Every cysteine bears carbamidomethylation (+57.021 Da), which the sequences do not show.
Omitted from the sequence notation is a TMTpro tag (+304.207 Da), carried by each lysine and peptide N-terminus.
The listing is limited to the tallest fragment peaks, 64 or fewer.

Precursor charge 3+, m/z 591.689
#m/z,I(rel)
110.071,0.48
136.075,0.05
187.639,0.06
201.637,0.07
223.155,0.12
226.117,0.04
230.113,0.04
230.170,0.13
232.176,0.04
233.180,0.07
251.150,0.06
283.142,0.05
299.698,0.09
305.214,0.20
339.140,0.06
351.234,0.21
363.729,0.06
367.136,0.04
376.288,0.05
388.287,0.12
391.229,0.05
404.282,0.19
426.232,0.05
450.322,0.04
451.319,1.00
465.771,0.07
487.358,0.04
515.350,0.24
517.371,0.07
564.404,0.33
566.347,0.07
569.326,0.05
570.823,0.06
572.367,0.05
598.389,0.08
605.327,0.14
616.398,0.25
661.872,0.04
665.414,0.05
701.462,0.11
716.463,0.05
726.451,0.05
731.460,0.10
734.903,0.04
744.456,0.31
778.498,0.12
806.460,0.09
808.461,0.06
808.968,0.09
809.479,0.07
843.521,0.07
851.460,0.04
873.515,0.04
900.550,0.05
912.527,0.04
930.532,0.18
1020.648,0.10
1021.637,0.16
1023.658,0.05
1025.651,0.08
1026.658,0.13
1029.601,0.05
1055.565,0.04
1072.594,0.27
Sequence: PLTQVGGDHIK - 0.99
Formula: C67[13C]14H135N17[15N]4O22
Matched intensity: 64%
Backbone bonds with an ion: 8 of 10
Species: Homo sapiens
Residues whose order the peaks leave open: P1-L2, G7-D8
Fragment annotation:
110.071 H immonium
223.155 int HI-CO
230.113 int TQ
251.150 int HI
305.214 cleaved tag
351.234 y3^2+
367.136 int GGDH
451.319 y1
465.771 y6^2+
487.358 a2
515.350 b2
564.404 y2
570.823 y8-NH3^2+
598.389 b3-H2O
605.327 b9^2+
616.398 b3
661.872 b10^2+
701.462 y3
716.463 a4
726.451 b4-H2O
744.456 b4
843.521 b5
873.515 y5
900.550 b6
912.527 y6-H2O
930.532 y6
1029.601 y7
1055.565 b8-NH3
1072.594 b8

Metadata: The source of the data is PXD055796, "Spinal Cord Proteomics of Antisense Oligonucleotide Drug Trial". Species of origin: Homo sapiens. Experimental condition: run type: fraction series; material: spinal cord tissue; extract: high-pH reversed-phase peptide fraction; fraction: 06. Proteins were subjected to digestion with trypsin. Fragment spectra were generated by HCD and measured on Orbitrap Astral.